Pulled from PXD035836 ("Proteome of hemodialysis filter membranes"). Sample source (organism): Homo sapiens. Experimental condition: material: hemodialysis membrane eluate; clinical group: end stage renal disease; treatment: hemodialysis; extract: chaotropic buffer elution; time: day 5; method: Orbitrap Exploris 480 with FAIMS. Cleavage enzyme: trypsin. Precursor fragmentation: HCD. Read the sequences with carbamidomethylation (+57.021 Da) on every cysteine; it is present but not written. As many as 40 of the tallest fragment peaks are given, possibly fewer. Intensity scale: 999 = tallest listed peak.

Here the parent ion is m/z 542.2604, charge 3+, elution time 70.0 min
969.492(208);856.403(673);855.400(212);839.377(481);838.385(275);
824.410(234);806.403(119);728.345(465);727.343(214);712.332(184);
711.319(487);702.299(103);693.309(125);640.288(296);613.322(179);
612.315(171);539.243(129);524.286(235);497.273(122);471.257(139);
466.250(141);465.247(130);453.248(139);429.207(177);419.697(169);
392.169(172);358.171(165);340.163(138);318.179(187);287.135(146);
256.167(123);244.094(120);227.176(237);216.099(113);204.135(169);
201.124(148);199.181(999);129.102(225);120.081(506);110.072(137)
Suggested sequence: VETEDQVLATFCGR
Assignment confidence: 90%
Also possible: none
PTMs: only the fixed ones
Precursor mass error: +1.9 ppm
Cleavages seen: 6 of 13
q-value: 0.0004
Protein match: Mannan-binding lectin serine protease 1 (MASP1, P48740)
Position in protein: 80-93
Species: Homo sapiens
Neutral mass: 1623.759 Da
Stretches of unproven order: V1-Q6, C12-R14
Assignments: 392.169 = y3; 539.243 = y4; 640.288 = y5; 711.319 = y6; 824.410 = y7; 702.299 = b6; 693.309 = y6-H2O; 806.403 = y7-H2O; 201.124 = a2; 120.081 = imm. F
Probable co-eluting peptide: LLQDFFNGK (2+), giving 204.135 = y2; 227.176 = b2; 318.179 = y3; 465.247 = y4; 612.315 = y5; 727.343 = y6; 855.400 = y7